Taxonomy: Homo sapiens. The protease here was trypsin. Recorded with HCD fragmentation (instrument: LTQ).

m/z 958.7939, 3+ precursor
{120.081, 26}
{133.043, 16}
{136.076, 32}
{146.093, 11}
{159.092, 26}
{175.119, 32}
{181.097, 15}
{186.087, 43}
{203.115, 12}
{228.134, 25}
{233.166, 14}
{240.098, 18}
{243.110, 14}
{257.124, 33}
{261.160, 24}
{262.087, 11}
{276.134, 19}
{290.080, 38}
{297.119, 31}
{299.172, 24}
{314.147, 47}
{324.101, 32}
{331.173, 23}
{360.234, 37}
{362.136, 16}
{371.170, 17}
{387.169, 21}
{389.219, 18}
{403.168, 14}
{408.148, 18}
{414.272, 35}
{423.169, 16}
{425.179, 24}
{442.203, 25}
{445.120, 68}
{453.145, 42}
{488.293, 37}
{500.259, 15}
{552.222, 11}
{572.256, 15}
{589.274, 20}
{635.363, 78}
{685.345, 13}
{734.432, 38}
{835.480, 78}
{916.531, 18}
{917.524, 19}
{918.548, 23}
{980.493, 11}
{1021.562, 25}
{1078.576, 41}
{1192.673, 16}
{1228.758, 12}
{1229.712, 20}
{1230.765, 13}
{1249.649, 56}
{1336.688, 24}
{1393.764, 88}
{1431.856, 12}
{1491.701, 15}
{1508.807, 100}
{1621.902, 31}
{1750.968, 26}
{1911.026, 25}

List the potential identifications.
ANQQFLVYC[+57.0215]EIDGSGNGWTVFQK[+57.0215]R [strong, 90%]

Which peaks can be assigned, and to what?
120.081 (immonium F), 133.043 (immonium C(cam)), 136.076 (immonium Y), 159.092 (immonium W), 175.119 (y1), 186.087 (b2), 233.166 (internal FL-28), 243.110 (internal NQ), 257.124 (internal QQ), 261.160 (internal FL), 262.087 (internal C[+57.0215]E-28), 276.134 (internal QF), 290.080 (internal C[+57.0215]E), 297.119 (b3-17), 314.147 (b3), 324.101 (internal YC[+57.0215]), 360.234 (y2), 371.170 (internal NQQ), 389.219 (internal QFL), 403.168 (internal C[+57.0215]EI), 423.169 (internal VYC[+57.0215]), 425.179 (b4-17), 442.203 (b4), 453.145 (internal YC[+57.0215]E), 488.293 (y3), 572.256 (b5-17), 589.274 (b5), 635.363 (y4), 734.432 (y5), 835.480 (y6), 1021.562 (y7), 1078.576 (y8), 1249.649 (y10), 1336.688 (y11), 1491.701 (y13-17)